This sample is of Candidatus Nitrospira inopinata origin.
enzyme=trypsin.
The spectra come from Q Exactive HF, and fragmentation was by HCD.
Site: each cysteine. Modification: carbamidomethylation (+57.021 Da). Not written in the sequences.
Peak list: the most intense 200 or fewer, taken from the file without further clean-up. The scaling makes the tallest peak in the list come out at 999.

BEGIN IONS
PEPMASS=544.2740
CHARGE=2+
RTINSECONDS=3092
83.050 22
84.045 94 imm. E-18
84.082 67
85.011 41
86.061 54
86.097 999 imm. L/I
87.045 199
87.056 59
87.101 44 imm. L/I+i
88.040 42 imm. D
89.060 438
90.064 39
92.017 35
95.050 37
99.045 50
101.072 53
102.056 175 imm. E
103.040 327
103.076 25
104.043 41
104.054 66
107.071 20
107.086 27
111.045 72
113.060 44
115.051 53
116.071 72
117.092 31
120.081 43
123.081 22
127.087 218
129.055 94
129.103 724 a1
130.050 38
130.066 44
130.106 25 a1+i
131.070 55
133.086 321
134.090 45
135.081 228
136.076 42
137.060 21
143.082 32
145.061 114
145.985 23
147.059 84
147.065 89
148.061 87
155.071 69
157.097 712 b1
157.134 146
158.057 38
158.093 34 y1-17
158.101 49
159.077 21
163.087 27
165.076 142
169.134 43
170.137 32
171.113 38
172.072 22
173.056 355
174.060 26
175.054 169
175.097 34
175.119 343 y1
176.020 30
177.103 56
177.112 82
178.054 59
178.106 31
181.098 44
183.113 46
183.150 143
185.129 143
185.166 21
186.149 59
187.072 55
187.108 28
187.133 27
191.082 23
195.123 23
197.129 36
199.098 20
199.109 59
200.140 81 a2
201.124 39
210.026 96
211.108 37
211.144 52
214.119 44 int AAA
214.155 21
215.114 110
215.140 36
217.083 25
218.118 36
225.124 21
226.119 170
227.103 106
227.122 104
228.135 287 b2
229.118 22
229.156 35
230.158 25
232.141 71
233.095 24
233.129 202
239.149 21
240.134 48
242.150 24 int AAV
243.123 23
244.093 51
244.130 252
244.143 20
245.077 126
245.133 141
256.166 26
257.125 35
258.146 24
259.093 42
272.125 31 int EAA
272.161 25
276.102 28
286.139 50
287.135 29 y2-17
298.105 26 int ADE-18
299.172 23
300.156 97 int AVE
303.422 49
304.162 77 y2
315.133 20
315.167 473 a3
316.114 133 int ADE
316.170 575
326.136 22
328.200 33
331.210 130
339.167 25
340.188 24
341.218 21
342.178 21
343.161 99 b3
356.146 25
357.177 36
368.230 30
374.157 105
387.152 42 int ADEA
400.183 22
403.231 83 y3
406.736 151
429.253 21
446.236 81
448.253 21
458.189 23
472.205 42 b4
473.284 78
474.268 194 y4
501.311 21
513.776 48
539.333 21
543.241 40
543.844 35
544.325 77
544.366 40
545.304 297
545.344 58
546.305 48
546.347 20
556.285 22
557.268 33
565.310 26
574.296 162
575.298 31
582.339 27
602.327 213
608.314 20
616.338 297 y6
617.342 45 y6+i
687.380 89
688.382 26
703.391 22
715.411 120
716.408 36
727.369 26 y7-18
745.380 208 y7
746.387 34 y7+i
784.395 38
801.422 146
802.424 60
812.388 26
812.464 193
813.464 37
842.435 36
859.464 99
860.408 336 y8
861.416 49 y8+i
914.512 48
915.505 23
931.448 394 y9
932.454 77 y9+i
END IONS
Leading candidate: [Carbamyl]-LADEAAAVER, 90%
PTMs: carbamylation on the N-terminus
Calculated monoisotopic mass: 1086.5306 Da
Precursor error: +2.7 ppm
Explained intensity: 36%
Bond coverage: 8 of 9
Protein: Ribulose-phosphate 3-epimerase (rpe, A0A0S4KSD2)
Protein positions: 19-28
Organism: Candidatus Nitrospira
Order taken from the database: none